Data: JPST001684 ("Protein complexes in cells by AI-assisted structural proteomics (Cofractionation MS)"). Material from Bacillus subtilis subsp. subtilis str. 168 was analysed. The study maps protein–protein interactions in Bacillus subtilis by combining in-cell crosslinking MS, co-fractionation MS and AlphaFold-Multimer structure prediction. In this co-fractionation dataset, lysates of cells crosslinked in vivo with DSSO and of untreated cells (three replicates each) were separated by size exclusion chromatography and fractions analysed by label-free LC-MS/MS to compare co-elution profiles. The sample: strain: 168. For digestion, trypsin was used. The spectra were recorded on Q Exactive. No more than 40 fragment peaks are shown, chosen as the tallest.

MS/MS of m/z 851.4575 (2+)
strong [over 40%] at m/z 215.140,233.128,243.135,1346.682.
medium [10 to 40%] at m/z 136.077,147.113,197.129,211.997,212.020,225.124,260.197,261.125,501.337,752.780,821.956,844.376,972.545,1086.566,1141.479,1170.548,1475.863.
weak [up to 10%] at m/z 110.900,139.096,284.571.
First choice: ELLPYNEENVQLIK
Certainty: very high
Alternatives: nothing close
Mods: none | Chemical formula: C77H124N18O25 | Intensity explained: 73% | Bond coverage: 7 of 13 | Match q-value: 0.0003 | Protein match: Uncharacterized protein YwqB (ywqB, P96714) | Position in protein: 20-33 | Organism: Bacillus subtilis | Neutral mass: 1700.900 Da | Order not fixed by the main ion series: E1-L2, P4-Y5, E7-V10, Q11-L12
Interpreted peaks:
* 147.113 = y1
* 260.197 = y2
* 501.337 = y4
* 972.545 = y8
* 1086.566 = y9
* 1346.682 = y11
* 243.135 = b2
* 225.124 = b2-H2O
* 215.140 = a2
* 233.128 = internal PY-CO
* 261.125 = internal PY
* 136.077 = Y immonium